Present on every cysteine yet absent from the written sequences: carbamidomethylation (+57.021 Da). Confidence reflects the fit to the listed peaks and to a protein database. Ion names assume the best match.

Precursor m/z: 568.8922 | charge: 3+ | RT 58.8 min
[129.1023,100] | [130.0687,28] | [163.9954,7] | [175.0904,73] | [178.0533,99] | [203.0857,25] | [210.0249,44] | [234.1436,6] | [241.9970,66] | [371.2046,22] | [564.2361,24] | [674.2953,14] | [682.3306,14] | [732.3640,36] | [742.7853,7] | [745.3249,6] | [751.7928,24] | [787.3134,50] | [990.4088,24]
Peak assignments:
| m/z | ion |
|---|---|
| 234.1436 | y2 +SK |
| 371.2046 | y3 +H |
| 674.2953 | y6 +GMD |
| 745.3249 | y7 +A |
| 990.4088 | y10 +GGM |
| 564.2361 | y11++ +H |
| 751.7928 | y14++ +EMD |
| 787.3134 | y15++ +A |
| 203.0857 | b2 +MA |
| 129.1023 | y1-H2O |
| 742.7853 | y14-H2O++ |
| 175.0904 | a2 |
Likeliest peptide: MAEMDHGGMAGMDHSK
Match probability: 0.99
Calculated mass: 1703.6524 Da
Share of listed intensity explained: 56%
Bonds covered: 8 of 15
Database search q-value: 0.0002
Source protein: Copper resistance protein A (copA-II, Q88C03)
Position in protein: 441-456
Species: Pseudomonas putida
Residues the ladder does not order: E3-D5, G7-M9, G11-D13, S15-K16

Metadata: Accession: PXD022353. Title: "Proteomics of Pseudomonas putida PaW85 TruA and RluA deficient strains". The sample derives from Pseudomonas putida KT2440. Experimental condition: strain: PaW85 (KT2440 isogenic); material: whole cells; genotype: truA deletion; medium: M9 glucose + casamino acids; time: mid-log phase. Digestion enzyme: trypsin. Measured on LTQ Orbitrap XL.